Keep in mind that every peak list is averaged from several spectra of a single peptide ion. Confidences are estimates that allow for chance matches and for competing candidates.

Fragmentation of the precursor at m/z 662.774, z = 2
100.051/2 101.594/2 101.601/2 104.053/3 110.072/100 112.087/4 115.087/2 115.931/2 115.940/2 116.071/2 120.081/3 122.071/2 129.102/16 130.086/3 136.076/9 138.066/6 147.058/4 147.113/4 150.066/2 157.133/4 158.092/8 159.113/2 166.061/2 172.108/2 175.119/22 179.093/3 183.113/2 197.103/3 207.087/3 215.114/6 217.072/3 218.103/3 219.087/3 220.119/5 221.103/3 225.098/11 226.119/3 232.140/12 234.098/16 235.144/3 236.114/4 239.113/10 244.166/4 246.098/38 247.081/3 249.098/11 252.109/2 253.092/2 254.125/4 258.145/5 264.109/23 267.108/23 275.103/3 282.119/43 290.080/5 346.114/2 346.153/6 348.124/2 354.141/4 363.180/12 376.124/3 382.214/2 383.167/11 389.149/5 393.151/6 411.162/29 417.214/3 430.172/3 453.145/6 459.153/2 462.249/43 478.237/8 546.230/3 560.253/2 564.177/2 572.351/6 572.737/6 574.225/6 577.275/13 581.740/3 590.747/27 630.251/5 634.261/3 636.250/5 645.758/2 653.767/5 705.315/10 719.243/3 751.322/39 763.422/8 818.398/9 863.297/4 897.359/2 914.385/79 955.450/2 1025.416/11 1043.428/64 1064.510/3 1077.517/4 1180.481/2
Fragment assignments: 104.05 (imm(M)); 110.07 (imm(H)); 112.09 (imm(R-NH3)); 136.08 (imm(Y)); 158.09 (y1-NH3); 175.12 (y1); 197.10 (internal SH-CO); 207.09 (internal SH-H2O); 215.11 (y2-NH3); 225.10 (internal SH); 232.14 (y2); 239.11 (internal HE-CO); 249.10 (internal HE-H2O); 254.13 (a3); 264.11 (b3-H2O); 267.11 (internal HE); 282.12 (b3); 290.08 (internal C[+71.0371]D); 346.15 (y3-NH3); 354.14 (internal SHE); 363.18 (y3); 383.17 (a4); 389.15 (internal C[+71.0371]DV); 393.15 (b4-H2O); 411.16 (b4); 430.17 (internal HEY); 453.15 (internal YC[+71.0371]D); 462.25 (y4); 546.23 (a5); 560.25 (y5-NH3); 574.23 (b5); 577.28 (y5); 581.74 (y9-H2O(2+)); 590.75 (y9(2+)); 634.26 (y10(2+)); 653.77 (prec-H2O(2+)); 751.32 (y6); 863.30 (b7); 897.36 (y7-NH3); 914.39 (y7); 1025.42 (y8-H2O); 1043.43 (y8); 1180.48 (y9)
Candidate: GSHEYC[+71.0371]DVMGR, probability 99%
Mods: propionamide on C6; Formula: C53H81N17O19S2; Theoretical neutral mass: 1323.5336 Da; Taxon: Escherichia coli; Order taken from the database: none

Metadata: Biological source: Escherichia coli. Fragmented by HCD.